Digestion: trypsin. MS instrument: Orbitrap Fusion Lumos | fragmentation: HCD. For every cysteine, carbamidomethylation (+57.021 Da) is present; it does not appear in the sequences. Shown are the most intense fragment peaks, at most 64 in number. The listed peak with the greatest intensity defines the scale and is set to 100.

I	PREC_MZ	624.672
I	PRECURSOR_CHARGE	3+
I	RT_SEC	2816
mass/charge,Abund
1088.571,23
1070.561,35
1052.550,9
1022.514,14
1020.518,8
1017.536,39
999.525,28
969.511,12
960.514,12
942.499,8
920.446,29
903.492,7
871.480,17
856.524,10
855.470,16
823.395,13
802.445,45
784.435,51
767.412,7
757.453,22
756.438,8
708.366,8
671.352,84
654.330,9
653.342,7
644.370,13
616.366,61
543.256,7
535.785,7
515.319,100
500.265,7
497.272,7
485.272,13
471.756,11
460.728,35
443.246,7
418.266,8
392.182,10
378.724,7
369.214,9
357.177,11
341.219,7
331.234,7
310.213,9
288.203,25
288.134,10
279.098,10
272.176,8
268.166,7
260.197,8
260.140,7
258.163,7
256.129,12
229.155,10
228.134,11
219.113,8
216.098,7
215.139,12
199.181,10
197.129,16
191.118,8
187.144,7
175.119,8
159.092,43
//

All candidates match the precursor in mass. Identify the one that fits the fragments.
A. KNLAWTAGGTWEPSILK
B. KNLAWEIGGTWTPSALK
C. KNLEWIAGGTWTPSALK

C = KNLEWIAGGTWTPSALK. Looking at matched b and y ions, we get 2 for A, 14 for B and 18 for C.

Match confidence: very high
Ion assignments: 515.319 is y5+; 671.352 is b5+; 616.366 is y6+; 784.435 is b6+; 802.445 is y7+; 159.092 is immonium W; 1017.536 is y10+; 1070.561 is b10+; 999.525 is y10-H2O+; 1088.571 is y11+; 855.470 is b7+; 485.272 is b4+; 960.514 is y9+; 969.511 is b9+; 256.129 is int(PSA); 228.134 is int(NL); 357.177 is int(NLE); 471.756 is y9-H2O++; 288.134 is int(TW); 369.214 is int(PSAL); 654.330 is b5-NH3+; 1052.550 is b10-H2O+; 756.438 is a6+; 418.266 is y4+; 260.197 is y2+; 942.499 is y9-H2O+; 443.246 is y8-H2O++; 331.234 is y3+; 500.265 is y10-H2O++; 767.412 is b6-NH3+; 216.098 is int(GGT); 543.256 is int(NLEW); 903.492 is y8+; 260.140 is int(TW-CO); 535.785 is b10++; 258.163 is y5++; 653.342 is b5-H2O+